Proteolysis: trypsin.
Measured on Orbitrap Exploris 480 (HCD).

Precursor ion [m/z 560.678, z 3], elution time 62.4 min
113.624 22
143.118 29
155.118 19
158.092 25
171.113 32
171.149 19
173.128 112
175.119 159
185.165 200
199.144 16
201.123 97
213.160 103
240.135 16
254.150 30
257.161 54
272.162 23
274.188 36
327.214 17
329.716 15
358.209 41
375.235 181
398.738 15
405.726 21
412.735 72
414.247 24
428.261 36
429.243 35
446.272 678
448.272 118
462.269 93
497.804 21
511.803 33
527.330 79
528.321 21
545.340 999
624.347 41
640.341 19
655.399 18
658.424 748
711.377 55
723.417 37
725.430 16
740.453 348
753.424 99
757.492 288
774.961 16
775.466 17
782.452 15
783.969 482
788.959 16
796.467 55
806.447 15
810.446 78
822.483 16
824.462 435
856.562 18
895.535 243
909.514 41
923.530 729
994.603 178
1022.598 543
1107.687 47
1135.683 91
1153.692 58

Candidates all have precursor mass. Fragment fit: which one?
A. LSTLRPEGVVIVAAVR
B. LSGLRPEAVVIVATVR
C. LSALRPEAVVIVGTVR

B.

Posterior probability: 0.99
Peak identities: 143.118 [int(GL-CO)], 158.092 [y1-NH3+], 171.113 [int(GL)], 171.149 [int(VV-CO)], 173.128 [a2+], 175.119 [y1+], 185.165 [int(VI-CO)], 199.144 [int(VV)], 201.123 [b2+], 213.160 [int(VI)], 240.135 [b3-H2O+], 254.150 [int(VAT-H2O)], 257.161 [y2-NH3+], 272.162 [int(VAT)], 274.188 [y2+], 327.214 [int(GLR)], 329.716 [y6++], 358.209 [y3-NH3+], 375.235 [y3+], 412.735 [b8++], 414.247 [int(SGLR)], 428.261 [y4-H2O+], 429.243 [y4-NH3+], 446.272 [y4+], 462.269 [b9++], 511.803 [b10++], 527.330 [b5+], 545.340 [y5+], 655.399 [y12++], 658.424 [y6+], 725.430 [a7+], 740.453 [y14++], 753.424 [b7+], 757.492 [y7+], 774.961 [y15-H2O++], 775.466 [y15-H2O++ iso1], 783.969 [y15++], 796.467 [a8+], 806.447 [b8-H2O+], 824.462 [b8+], 856.562 [y8+], 895.535 [a9+], 923.530 [b9+], 994.603 [a10+], 1022.598 [b10+], 1107.687 [a11+], 1135.683 [b11+], 1153.692 [y11+]